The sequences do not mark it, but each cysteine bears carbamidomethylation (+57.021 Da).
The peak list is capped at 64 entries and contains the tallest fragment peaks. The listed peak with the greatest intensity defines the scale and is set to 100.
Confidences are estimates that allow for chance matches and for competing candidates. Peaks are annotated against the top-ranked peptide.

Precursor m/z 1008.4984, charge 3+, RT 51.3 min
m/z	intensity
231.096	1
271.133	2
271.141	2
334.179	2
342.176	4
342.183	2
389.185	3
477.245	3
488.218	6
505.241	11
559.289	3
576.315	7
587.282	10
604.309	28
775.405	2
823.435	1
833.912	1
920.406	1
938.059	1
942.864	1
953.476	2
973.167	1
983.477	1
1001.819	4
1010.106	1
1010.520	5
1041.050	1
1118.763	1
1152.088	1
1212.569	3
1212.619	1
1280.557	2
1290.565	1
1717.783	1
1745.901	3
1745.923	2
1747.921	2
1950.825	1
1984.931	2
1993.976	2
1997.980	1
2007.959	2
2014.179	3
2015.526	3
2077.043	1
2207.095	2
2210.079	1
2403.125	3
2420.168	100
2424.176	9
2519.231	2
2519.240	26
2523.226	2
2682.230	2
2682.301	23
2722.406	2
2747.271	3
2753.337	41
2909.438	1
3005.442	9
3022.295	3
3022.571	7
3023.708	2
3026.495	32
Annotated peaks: {"2420.168": "y21", "2753.337": "y24", "604.309": "b6", "2682.301": "y23", "505.241": "b5", "587.282": "b6-NH3", "576.315": "a6", "488.218": "b5-NH3", "342.176": "b4", "477.245": "a5", "2403.125": "y21-NH3", "271.141": "b3", "334.179": "int. VAY", "2519.231": "y22", "1290.565": "b12", "2909.438": "y26", "2077.043": "y18"}
Possible peptides:
* NGVAYVPDMDLDQITAENKQTLFSEPK (confidence 0.90)
Calculated monoisotopic mass: 3022.4594 Da
Mass error: +4.6 ppm
Bond coverage: 7 of 26
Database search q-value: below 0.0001
Neutral mass: 3022.473 Da
Stretches of unproven order: G2-V3, P7-M9, D10-D12, Q13-K27

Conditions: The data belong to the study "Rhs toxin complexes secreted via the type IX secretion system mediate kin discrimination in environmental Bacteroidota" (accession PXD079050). This one is from Chryseobacterium nematophagum. Sample details: material: culture supernatant (secreted proteins); time: overnight culture; extract: TCA precipitation. The sample was digested using trypsin. These spectra were measured on timsTOF HT.